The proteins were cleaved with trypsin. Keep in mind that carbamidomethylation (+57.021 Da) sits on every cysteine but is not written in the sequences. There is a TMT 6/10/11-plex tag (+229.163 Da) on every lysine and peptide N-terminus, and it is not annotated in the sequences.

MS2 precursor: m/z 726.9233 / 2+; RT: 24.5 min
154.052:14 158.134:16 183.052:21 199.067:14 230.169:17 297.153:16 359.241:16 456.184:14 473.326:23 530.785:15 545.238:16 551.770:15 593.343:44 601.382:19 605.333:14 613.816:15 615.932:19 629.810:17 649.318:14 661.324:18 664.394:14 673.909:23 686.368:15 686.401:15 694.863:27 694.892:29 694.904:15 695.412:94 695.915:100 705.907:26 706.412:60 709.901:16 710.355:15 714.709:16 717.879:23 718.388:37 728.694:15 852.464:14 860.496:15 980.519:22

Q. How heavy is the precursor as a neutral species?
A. The calculation (m/z − 1.00728) × 2 returns 1451.832 Da.

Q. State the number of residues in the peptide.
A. Peptide length = 9 residues.

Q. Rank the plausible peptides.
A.
#1 SYIATSQPK (0.95)

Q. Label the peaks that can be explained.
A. {"y2": 473.326, "y3": 601.382, "y6": 860.496, "b3": 593.343, "b4": 664.394, "b6": 852.464, "b7": 980.519, "y1-NH3": 359.241, "intact tag": 230.169}

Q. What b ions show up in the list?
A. b3, b4, b6 and b7.

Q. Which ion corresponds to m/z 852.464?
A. mz=852.464; ion=b6; description=the first 6 residues (SYIATS), charge 1+

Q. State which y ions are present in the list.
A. y2, y3 and y6.

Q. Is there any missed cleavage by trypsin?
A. No.